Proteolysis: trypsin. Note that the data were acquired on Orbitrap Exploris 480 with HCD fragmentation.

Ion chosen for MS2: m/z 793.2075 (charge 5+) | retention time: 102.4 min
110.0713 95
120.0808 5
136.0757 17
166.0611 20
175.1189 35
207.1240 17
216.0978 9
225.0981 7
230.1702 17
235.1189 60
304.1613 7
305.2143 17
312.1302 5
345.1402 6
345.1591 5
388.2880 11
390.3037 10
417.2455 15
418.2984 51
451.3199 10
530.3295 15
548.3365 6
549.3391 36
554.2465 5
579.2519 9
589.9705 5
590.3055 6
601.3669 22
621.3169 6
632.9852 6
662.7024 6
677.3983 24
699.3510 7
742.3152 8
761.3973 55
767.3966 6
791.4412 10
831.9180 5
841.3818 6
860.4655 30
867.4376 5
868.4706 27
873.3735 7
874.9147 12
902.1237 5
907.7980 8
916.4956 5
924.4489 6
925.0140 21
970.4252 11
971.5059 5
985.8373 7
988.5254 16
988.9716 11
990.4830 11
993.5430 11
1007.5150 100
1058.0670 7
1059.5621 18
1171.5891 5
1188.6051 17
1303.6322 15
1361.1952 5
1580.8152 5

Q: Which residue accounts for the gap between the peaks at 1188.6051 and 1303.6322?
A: The peaks are 115.0271 apart, matching aspartate (D) with residue mass 115.0269.

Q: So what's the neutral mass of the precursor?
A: By the relation M = (m/z − 1.00728) × 5, M is 3961.001 Da.

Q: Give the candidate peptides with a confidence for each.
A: [+304.2071]-IMQNTDPHSQEYVEHLK[+304.2071]DEAQVC[+57.0215]AIIER
ID confidence: firm

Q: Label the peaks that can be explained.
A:
mz,ion
110.07,immonium H
136.08,immonium Y
175.12,y1
207.12,internal-PH-28
216.10,internal-NT
225.10,internal-HS
235.12,internal-PH
304.16,y2
305.21,tag ion
345.14,internal-SQE
345.16,internal-C[+57.0215]AI
390.30,a1
417.25,y3
418.30,b1
530.33,y4
548.34,internal-K[+304.2071]D
549.34,b2
579.25,internal-PHSQE
601.37,y5
621.32,b8^2
662.70,y14^3
677.40,b3
742.32,internal-PHSQEY
761.40,y6
791.44,b4
860.47,y7
868.47,y12^2
874.91,b12^2
907.80,y20^3
916.50,y13-17^2
924.45,b13^2
925.01,y13^2
971.51,y8-17
985.84,y22^3
988.53,y8
988.97,b14^2
990.48,b6-17
993.54,y14^2
1007.52,b6
1058.07,y15^2
1059.56,y9
1188.61,y10
1303.63,y11
1361.20,y20^2

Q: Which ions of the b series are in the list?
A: b1, b2, b3, b4, b6, b8, b12, b13 and b14.

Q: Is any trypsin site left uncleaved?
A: 1, C-terminal to K17.

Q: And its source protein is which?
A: Eukaryotic translation initiation factor 3 subunit C-like protein (EIF3CL, B5ME19), residues 459 to 486; it is shared, with other genes numbering 1.